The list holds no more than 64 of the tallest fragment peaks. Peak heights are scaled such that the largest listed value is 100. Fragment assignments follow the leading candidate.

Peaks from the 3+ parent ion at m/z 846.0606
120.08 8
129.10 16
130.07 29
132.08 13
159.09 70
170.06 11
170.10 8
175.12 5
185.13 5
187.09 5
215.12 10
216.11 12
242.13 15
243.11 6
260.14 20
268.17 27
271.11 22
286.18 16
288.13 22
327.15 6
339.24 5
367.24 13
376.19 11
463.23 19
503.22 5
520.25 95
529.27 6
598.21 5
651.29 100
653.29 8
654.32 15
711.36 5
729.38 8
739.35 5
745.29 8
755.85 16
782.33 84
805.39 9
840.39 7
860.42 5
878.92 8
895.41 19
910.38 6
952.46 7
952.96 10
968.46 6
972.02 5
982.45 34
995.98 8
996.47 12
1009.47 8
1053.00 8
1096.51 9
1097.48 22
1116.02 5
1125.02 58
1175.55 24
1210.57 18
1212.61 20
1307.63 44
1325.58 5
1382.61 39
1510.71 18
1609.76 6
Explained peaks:
y_1 175.12
y_4 376.19
y_5 463.23
y_6 520.25
y_7 651.29
y_8 782.33
y_9 895.41
y_10 982.45
y_11 1097.48
y_12 1210.57
y_13 1325.58
y_14 1382.61
y_15 1510.71
y_15++ 755.85
y_16 1609.76
y_16++ 805.39
y_17++ 878.92
y_18++ 952.46
y_19++ 995.98
y_20++ 1053.00
y_21++ 1096.51
y_22++ 1125.02
y_23++ 1175.55
b_2 288.13
y_6-NH3 503.22
y_22-H2O++ 1116.02
b_3-H2O 327.15
b_8-NH3 910.38
a_2 260.14
precursor-NH3+++ 840.39
immonium F 120.08
immonium W 159.09
y_18++ isotope 952.96
y_19++ isotope 996.47
Interpretation: WTGSNSFFVKGDLDSLMMGSGSGR
Match probability: 99%
Calculated monoisotopic mass: 2535.1522 Da; Backbone bonds with an ion: 21 of 23; Species: Homo sapiens; Stretches of unproven order: G21-G23

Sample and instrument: The biological source of the sample is Homo sapiens. The proteins underwent trypsin digestion. Fragmentation was carried out by HCD.